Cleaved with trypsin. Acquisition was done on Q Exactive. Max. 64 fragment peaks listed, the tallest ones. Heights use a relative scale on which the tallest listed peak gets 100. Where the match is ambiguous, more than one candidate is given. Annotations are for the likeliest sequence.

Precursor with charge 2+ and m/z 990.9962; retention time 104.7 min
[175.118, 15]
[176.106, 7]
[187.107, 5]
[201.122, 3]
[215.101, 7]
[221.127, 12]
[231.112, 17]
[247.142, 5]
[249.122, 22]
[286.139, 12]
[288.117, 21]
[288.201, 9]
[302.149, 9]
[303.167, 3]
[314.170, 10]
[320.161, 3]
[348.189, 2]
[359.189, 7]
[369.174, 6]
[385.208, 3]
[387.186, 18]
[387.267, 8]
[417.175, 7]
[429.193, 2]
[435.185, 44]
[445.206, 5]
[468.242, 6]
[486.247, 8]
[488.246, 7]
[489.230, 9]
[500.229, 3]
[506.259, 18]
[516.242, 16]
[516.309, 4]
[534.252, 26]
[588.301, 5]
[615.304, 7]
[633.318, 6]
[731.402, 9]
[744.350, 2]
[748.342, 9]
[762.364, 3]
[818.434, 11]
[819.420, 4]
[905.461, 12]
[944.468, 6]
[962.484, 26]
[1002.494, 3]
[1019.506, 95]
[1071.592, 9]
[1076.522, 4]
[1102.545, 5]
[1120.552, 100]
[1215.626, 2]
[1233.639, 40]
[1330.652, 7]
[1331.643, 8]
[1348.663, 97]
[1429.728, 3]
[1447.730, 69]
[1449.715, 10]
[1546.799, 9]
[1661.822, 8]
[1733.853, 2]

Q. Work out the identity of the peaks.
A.
175.12 → y(1)
288.20 → y(2)
387.27 → y(3)
516.31 → y(4)
731.40 → y(6)
818.43 → y(7)
905.46 → y(8)
1120.55 → y(11)
1233.64 → y(12)
1348.66 → y(13)
1447.73 → y(14)
1546.80 → y(15)
1661.82 → y(16)
249.12 → b(2)
320.16 → b(3)
435.19 → b(4)
534.25 → b(5)
633.32 → b(6)
748.34 → b(7)
962.48 → b(9)
1019.51 → b(10)
1076.52 → b(11)
1102.55 → y(11)-H2O
1215.63 → y(12)-H2O
1330.65 → y(13)-H2O
1331.64 → y(13)-NH3
1429.73 → y(14)-H2O
231.11 → b(2)-H2O
302.15 → b(3)-H2O
417.18 → b(4)-H2O
516.24 → b(5)-H2O
615.30 → b(6)-H2O
944.47 → b(9)-H2O
221.13 → a(2)
506.26 → a(5)
187.11 → DV-CO internal
215.10 → DV internal
286.14 → ADV internal
288.12 → TAD internal
314.17 → DVV internal
385.21 → ADVV internal
387.19 → TADV internal
429.19 → DVVD internal

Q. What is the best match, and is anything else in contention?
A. FTADVVDLTGGSSSQEVLR
Posterior probability: 99%

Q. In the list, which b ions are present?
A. b2, b3, b4, b5, b6, b7, b9, b10 and b11.

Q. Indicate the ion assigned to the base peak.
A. The annotation at m/z 1120.552 is y(11), which stands for the last 11 residues (TGGSSSQEVLR), charge 1+.

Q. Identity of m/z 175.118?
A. m/z 175.118 represents y(1), namely the last residue (R), charge 1+.

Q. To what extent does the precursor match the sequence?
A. With a calculated m/z of 990.9973, the error comes to -1.1 ppm.